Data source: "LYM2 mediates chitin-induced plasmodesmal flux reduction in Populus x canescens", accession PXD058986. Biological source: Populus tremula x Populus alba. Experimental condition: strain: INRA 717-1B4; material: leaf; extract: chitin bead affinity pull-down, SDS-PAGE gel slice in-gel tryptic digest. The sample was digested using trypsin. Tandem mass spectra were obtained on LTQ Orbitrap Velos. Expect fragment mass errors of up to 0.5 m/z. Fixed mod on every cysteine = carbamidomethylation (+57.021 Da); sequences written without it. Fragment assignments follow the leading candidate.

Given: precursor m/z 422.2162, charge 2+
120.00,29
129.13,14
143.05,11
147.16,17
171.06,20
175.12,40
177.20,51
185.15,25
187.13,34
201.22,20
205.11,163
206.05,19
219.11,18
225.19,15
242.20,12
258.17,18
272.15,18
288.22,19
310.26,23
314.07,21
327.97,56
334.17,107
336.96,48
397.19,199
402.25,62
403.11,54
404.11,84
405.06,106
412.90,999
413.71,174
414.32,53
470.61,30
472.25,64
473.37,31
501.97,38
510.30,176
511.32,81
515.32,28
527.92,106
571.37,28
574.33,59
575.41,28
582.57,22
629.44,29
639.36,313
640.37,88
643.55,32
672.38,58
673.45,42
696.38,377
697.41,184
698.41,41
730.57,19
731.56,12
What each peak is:
m/z 147.16: y(1)
m/z 177.20: a(2)
m/z 187.13: b(2)-H2O
m/z 205.11: b(2)
m/z 310.26: y(2)
m/z 334.17: b(3)
m/z 397.19: y(3)
m/z 412.90: parent-H2O(2+)
m/z 510.30: y(4)
m/z 511.32: y(4) isotope
m/z 639.36: y(5)
m/z 640.37: y(5) isotope
m/z 696.38: y(6)
Interpretation: FGEISYK (99%)
Precursor error: +0.5 ppm | Explained intensity: 60% | Bonds covered: 6 of 6 | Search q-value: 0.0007 | Neutral mass: 842.418 Da | Order not shown by the fragments: none